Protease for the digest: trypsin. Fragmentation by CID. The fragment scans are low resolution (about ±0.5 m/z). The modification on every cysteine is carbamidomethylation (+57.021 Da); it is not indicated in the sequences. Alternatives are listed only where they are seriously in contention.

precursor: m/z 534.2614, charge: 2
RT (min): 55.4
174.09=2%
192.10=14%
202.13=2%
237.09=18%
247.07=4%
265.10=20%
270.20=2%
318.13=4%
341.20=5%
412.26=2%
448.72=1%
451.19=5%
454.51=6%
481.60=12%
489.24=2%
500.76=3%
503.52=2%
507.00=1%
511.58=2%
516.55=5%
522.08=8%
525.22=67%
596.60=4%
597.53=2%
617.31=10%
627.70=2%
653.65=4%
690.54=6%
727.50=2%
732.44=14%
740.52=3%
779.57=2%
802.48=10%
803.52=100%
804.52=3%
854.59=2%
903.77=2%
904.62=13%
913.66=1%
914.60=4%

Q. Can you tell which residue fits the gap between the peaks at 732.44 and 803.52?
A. The observed gap, 71.08, agrees with the residue mass of alanine (A), 71.04.

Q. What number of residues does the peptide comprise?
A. 9 residues in total.

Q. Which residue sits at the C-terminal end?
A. Lysine, K.

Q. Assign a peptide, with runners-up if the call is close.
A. YTADYLADK[+8.0142] - secure, 99%

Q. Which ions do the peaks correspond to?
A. a2 = 237.09, b2-H2O = 247.07, b2 = 265.10, y2 = 270.20, b3-H2O = 318.13, y3 = 341.20, b4 = 451.19, y4 = 454.51, prec-H2O(2+) = 525.22, y5 = 617.31, b6 = 727.50, y6 = 732.44, y7 = 803.52, y7 iso1 = 804.52, y8 = 904.62